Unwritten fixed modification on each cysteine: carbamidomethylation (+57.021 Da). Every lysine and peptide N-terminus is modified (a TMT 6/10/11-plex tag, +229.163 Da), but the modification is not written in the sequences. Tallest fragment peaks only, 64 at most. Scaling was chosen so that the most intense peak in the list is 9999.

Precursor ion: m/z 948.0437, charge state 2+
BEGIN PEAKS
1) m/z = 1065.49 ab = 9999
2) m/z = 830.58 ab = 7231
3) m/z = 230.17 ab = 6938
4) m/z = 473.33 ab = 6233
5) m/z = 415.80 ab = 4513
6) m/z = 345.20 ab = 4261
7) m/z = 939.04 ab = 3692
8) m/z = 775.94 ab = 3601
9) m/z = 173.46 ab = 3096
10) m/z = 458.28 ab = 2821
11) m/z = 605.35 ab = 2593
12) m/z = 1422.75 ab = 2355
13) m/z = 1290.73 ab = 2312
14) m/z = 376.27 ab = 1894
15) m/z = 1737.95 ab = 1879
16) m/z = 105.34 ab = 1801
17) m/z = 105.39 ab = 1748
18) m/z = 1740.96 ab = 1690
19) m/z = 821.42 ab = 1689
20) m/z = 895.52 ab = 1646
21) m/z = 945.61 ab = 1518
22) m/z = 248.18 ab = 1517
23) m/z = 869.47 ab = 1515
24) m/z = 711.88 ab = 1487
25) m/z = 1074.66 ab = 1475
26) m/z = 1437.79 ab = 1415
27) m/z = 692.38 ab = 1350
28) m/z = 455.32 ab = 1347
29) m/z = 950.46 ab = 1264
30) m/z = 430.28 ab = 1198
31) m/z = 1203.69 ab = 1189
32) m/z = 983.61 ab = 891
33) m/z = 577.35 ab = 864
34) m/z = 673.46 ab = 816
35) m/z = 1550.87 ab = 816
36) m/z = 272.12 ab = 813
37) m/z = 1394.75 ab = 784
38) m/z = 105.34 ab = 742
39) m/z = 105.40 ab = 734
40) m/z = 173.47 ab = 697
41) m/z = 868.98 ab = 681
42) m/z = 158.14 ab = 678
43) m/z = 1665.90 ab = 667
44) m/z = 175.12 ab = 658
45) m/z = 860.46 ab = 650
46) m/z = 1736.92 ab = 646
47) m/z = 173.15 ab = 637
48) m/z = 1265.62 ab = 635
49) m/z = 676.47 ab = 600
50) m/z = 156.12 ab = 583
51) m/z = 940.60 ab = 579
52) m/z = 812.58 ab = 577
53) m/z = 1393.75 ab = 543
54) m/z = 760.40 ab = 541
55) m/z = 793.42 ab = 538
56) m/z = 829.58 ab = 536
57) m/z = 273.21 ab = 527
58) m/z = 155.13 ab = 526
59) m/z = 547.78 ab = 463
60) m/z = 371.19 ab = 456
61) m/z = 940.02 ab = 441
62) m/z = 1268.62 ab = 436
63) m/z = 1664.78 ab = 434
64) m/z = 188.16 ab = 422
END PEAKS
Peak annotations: 376.27 y1, 473.33 y2, 830.58 y3, 945.61 y4, 1074.66 y5, 1203.69 y6, 1290.73 y7, 1437.79 y8, 1550.87 y9, 775.94 y9²⁺, 345.20 b1, 458.28 b2, 605.35 b3, 692.38 b4, 821.42 b5, 950.46 b6, 1065.49 b7, 1422.75 b8, 711.88 b8²⁺, 760.40 b9²⁺, 455.32 y2-H2O, 812.58 y3-H2O, 430.28 a2, 577.35 a3, 793.42 a5, 1394.75 a8, 939.04 parent-H2O²⁺, 230.17 whole tag
Sequences that fit:
- DLFSEEDKPK (90%)
Modifications: only the fixed ones; Chemical formula: C77[13C]12H142N15[15N]3O26; Calculated mass: 1894.0656 Da; Bonds covered: 9 of 9; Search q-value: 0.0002; Source protein: DUF2433 domain-containing protein (CTHT_0043510, G0S8V0); Residues: 655-664; Measured neutral mass: 1894.073 Da; Order not shown by the fragments: none

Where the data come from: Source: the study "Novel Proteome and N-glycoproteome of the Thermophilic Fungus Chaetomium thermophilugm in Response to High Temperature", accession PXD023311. Species: Thermochaetoides thermophila. The study asks how the thermophilic fungus Chaetomium thermophilum adapts to high temperature. Mycelia grown for 3 days at the minimum, optimum and maximum growth temperatures (30, 50 and 55 °C) were compared by TMT-labelled quantitative proteomics and HILIC-enriched N-glycoproteomics. Sample details: strain: CGMCC 3.17990; material: mycelium; medium: CCM medium; time: 3 days growth; temperature: 30, 50 and 55 °C mixed in one TMT set; fraction: 10. The proteins were cleaved with trypsin. Spectra were acquired by HCD fragmentation; the instrument was Q Exactive Plus.